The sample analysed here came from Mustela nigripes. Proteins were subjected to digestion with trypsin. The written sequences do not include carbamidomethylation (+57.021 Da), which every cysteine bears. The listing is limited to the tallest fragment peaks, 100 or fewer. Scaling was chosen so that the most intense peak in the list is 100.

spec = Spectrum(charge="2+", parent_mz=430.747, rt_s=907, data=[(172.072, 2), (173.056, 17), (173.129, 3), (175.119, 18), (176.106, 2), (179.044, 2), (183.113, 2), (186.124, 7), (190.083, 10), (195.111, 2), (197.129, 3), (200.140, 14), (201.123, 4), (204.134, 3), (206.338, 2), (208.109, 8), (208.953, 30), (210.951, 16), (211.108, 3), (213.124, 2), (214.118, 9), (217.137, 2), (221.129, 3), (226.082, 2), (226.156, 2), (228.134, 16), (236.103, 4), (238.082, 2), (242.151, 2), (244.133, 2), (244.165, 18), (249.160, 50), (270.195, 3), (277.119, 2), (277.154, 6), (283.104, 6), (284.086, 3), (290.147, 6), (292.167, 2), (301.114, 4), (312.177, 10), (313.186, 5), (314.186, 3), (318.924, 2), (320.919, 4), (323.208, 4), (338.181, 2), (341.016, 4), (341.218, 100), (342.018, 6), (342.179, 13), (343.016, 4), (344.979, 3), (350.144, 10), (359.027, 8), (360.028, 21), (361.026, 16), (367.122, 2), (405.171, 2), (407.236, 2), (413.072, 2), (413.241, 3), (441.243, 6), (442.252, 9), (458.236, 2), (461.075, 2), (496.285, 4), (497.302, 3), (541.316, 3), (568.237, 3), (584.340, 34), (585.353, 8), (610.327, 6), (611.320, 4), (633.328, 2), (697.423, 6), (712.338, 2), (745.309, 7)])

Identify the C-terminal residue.
It is lysine (K).

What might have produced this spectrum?
YISGVPPK
How sure: 99%

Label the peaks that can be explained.
y3 at 341.218; y5++ at 249.160; y6 at 584.340; y2 at 244.165; y7 at 697.423; b2 at 277.154; y3-H2O at 323.208; y5 at 497.302; y2-H2O at 226.156

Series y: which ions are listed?
y2, y3, y5, y6 and y7.

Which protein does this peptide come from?
Mucin-7 (MUC7, A0A8U0V1Y4, Mustela putorius), residues 338 to 345; number of other genes with the same peptide: 1.

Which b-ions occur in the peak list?
b2.

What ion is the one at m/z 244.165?
m/z 244.165: y2, the last 2 residues (PK), charge 1+.